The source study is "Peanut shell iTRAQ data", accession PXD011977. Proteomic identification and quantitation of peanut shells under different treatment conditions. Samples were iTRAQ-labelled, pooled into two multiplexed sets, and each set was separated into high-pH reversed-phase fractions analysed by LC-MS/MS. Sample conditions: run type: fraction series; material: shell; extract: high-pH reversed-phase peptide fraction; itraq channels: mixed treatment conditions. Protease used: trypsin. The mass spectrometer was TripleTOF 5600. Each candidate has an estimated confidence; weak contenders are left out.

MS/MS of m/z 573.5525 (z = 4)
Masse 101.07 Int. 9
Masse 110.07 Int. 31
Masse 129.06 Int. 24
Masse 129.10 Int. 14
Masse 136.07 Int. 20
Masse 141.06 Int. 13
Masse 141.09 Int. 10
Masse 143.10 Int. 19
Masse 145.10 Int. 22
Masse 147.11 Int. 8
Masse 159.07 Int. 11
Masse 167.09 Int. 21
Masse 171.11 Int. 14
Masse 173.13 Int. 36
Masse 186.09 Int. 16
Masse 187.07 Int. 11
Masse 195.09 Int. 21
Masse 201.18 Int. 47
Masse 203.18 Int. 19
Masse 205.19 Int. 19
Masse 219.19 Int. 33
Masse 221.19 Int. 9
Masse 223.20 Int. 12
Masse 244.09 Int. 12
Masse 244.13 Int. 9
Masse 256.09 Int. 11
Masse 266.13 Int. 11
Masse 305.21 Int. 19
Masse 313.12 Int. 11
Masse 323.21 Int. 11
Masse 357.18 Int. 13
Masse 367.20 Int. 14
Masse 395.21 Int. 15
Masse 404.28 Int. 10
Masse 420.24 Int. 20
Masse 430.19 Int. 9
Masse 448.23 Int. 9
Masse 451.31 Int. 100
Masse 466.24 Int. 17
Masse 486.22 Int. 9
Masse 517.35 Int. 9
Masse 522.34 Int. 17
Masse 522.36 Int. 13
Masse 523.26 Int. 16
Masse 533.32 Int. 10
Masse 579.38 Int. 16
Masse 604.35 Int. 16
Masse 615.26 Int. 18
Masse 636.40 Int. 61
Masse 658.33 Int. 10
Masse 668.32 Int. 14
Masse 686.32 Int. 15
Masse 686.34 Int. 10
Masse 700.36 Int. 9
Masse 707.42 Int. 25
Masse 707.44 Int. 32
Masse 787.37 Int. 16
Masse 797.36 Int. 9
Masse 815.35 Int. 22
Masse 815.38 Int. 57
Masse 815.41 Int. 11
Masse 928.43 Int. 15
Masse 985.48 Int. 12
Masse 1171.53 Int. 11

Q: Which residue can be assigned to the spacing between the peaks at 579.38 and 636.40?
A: They sit 57.02 apart, and that matches glycine (G) (residue mass 57.02).

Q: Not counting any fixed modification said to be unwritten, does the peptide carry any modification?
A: Yes. To report: an iTRAQ 8-plex tag on K22.

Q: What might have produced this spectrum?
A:
1) TVGHAGYELGADASGVVAGGAK(+304.21) (firm, 99%)

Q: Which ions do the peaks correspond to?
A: {"110.07": "immonium H", "136.07": "immonium Y", "167.09": "internal-GH-CO", "173.13": "a2", "186.09": "internal-AGG", "195.09": "internal-GH", "244.09": "internal-GAD", "244.13": "internal-SGV", "266.13": "internal-GHA", "357.18": "internal-LGAD", "395.21": "b4", "448.23": "b5-H2O", "451.31": "y1", "466.24": "b5", "522.36": "y2", "523.26": "b6", "579.38": "y3", "636.40": "y4", "668.32": "b7-H2O", "686.32": "b7", "707.44": "y5", "787.37": "a8", "797.36": "b8-H2O", "815.38": "b8", "985.48": "b10", "1171.53": "b12"}

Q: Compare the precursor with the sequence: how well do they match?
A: The m/z should be 573.5538 in theory, so the error is -2.2 ppm.

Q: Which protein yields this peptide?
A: Uncharacterized protein (DS421_19g665770, A0A6B9VBK0), residues 44 to 65.